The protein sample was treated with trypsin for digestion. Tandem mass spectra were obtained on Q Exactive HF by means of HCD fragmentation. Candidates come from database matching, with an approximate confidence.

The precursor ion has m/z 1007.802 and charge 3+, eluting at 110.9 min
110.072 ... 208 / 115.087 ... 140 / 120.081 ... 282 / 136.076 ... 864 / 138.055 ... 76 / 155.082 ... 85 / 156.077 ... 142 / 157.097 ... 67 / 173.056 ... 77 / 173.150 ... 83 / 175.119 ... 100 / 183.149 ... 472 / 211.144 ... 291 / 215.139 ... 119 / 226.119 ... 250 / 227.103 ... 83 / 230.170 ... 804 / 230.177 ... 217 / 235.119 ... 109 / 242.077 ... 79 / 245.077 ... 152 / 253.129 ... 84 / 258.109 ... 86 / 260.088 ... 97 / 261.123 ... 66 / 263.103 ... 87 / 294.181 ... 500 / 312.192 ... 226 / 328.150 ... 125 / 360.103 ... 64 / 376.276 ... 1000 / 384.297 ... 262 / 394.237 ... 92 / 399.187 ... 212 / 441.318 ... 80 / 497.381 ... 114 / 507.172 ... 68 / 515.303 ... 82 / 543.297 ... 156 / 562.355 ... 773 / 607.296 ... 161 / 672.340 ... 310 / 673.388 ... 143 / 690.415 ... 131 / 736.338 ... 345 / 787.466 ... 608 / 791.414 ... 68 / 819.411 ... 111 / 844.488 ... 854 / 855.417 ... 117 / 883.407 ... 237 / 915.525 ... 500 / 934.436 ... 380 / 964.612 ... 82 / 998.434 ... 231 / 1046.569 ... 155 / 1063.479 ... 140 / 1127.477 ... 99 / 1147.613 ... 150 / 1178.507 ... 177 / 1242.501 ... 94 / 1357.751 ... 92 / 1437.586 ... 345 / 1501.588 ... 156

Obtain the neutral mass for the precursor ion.
3020.384 Da. Working: subtract the proton mass 1.00728 from the m/z, then multiply by 3.

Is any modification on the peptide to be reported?
Yep: a TMT 6/10/11-plex tag on the N-terminus, oxidation on M1 and a TMT 6/10/11-plex tag on K22.

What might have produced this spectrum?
{"[TMT6plex]-M[Oxidation]TEEFDEDSGDYPLTMAGPQWK[TMT6plex]": "99%"}

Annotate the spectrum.
376.276 [y1] | 136.076 [imm Y] | 844.488 [y5] | 230.170 [cleaved tag] | 562.355 [y2] | 787.466 [y4] | 294.181 [int. PLT-H2O] | 915.525 [y6] | 183.149 [int. PL-CO] | 934.436 [b6-CH4SO] | 1437.586 [b11-CH4SO] | 736.338 [b4] | 672.340 [b4-CH4SO] | 211.144 [int. PL] | 120.081 [imm F] | 226.119 [int. PQ] | 883.407 [b5] | 998.434 [b6] | 312.192 [int. PLT] | 1178.507 [b8-CH4SO] | 607.296 [b3] | 543.297 [b3-CH4SO] | 1501.588 [b11] | 1046.569 [y7] | 245.077 [int. DE] | 1147.613 [y8] | 673.388 [y3-NH3] | 1063.479 [b7-CH4SO] | 690.415 [y3] | 215.139 [int. LT] | 855.417 [a5] | 819.411 [b5-CH4SO] | 1127.477 [b7] | 260.088 [int. DSG] | 1242.501 [b8] | 1357.751 [y10] | 394.237 [y4++] | 263.103 [int. FD] | 155.082 [int. GP] | 242.077 [int. DSG-H2O] | 173.056 [int. GD] | 507.172 [int. FDED] | 261.123 [int. YP] | 360.103 [int. DED]

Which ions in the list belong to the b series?
b3, b4, b5, b6, b7, b8 and b11.

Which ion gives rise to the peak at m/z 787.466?
Ion y4 is the peak at m/z 787.466: the last 4 residues (PQWK), charge 1+.

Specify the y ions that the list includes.
y1, y2, y3, y4, y5, y6, y7, y8 and y10.

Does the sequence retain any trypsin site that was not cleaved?
It has none.